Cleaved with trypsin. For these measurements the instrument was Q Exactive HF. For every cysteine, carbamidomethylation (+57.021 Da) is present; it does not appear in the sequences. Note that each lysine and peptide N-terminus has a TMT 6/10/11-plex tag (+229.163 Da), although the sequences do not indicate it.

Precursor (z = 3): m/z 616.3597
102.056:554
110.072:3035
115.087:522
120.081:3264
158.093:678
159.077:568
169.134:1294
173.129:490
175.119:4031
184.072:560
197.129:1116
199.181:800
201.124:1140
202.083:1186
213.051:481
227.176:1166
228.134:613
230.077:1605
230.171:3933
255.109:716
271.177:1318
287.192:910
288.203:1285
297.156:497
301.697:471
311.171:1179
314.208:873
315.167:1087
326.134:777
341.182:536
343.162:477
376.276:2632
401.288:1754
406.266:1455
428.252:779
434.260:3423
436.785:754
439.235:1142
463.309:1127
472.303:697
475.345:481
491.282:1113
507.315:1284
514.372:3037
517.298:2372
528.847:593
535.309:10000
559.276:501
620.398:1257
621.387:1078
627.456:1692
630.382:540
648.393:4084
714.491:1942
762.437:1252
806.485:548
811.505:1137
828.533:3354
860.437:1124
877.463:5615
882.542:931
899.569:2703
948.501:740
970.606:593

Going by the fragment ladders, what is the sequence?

Precursor m/z 616.3597 at 3+ works out to 1846.057 Da neutral mass.

y series (read from the C-terminus; start 19.018, water plus a proton):
y1 175.119: +156.101 = R
y2 288.203: +113.084 = L/I
y3 401.288: +113.085 = L/I
y4 514.372: +113.084 = L/I
y5 627.456: +113.084 = L/I
y6 714.491: +87.035 = S
y7 828.533: +114.042 = N
y8 899.569: +71.036 = A
y9 970.606: +71.037 = A
Final y -> MH+: 876.46 = a gap, left open

Reading from the N-terminal end, the b series starts at a proton (1.007):
b1 287.192: +286.185 = G with the terminal +229.16
b2 434.260: +147.068 = F
b3 535.309: +101.049 = T
b4 648.393: +113.084 = L/I
b5 762.437: +114.044 = N
b6 877.463: +115.026 = D
b7 948.501: +71.038 = A

Spectrum assigned to GFTLNDAANSLLIIR (calc. 1846.052 Da). Note that the steps do not separate L from I.

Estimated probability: 0.99
Peak annotations:
120.081  imm F
158.093  y1-17
173.129  SL-28 internal
175.119  y1
184.072  NS-18 internal
199.181  LL-28 internal
201.124  SL internal
202.083  NS internal
227.176  LL internal
228.134  LN internal
230.077  ND internal
230.171  whole tag
271.177  y2-17
287.192  b1
288.203  y2
297.156  NSL-18 internal
314.208  SLL internal
315.167  NSL internal
343.162  LND internal
401.288  y3
406.266  a2
428.252  NSLL internal
434.260  b2
507.315  a3
514.372  y4
517.298  b3-18
535.309  b3
620.398  a4
627.456  y5
630.382  b4-18
648.393  b4
714.491  y6
762.437  b5
811.505  y7-17
828.533  y7
860.437  b6-17
877.463  b6
882.542  y8-17
899.569  y8
948.501  b7
970.606  y9